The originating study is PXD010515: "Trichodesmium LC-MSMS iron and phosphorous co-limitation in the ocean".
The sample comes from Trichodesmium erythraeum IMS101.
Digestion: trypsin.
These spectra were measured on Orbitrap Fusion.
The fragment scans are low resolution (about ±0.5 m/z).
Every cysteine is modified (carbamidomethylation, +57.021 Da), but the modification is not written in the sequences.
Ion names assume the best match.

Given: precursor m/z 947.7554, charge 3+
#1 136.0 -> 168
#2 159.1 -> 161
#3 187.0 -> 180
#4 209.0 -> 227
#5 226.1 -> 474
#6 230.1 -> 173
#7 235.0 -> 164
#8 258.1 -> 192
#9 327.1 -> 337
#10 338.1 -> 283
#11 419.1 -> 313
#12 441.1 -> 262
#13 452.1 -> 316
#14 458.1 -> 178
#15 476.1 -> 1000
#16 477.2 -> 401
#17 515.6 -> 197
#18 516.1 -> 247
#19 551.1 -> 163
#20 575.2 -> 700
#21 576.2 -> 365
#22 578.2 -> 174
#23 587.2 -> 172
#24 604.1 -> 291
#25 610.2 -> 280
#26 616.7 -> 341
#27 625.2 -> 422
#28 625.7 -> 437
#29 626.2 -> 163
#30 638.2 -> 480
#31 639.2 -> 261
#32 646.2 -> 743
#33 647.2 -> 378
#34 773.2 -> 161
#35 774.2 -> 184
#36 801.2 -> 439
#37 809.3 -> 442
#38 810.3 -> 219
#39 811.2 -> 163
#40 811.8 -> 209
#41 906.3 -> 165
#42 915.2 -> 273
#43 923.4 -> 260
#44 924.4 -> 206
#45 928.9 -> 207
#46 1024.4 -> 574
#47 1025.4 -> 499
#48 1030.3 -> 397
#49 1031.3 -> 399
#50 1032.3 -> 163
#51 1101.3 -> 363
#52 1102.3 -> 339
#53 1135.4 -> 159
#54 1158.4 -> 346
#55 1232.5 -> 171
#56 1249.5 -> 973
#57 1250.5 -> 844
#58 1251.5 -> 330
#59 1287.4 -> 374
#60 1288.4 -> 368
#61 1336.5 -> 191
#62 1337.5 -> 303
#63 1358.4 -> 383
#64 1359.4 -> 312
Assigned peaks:
y4 419.1
y5 476.1
y6 575.2
y7 646.2
y8 809.3
y9 923.4
y10 1024.4
y12 1249.5
y12(2+) 625.2
y13 1336.5
b2 209.0
b3 338.1
b4 452.1
b5 638.2
b6 801.2
b7 915.2
b8 1030.3
b8(2+) 516.1
b9 1101.3
b9(2+) 551.1
b10 1158.4
b11 1287.4
b12 1358.4
y2-18 230.1
y11-17 1135.4
y12-17 1232.5
a5 610.2
a6 773.2
y5-18 or b7(2+) 458.1
y18(2+) or y9-17 906.3
imm(Y) 136.0
imm(W) 159.1
y5 iso1 477.2
b5 iso1 639.2
y7 iso1 647.2
y8 iso1 810.3
y12 iso1 1250.5
b11 iso1 1288.4
b12 iso1 1359.4
Candidate: AHENWYNDAGEAFSPQTNYAVGGNTK
Probability: 99%
Chemical formula: C124H173N35O43
Calculated monoisotopic mass: 2840.2426 Da
Intensity explained: 68%
Bond coverage: 20 of 25
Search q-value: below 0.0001
From protein: Glucose-methanol-choline oxidoreductase (Tery_0275, Q119R7)
Residues: 62-87
Organism: Trichodesmium erythraeum
Order not shown by the fragments: A1-H2, P15-Q16, G23-K26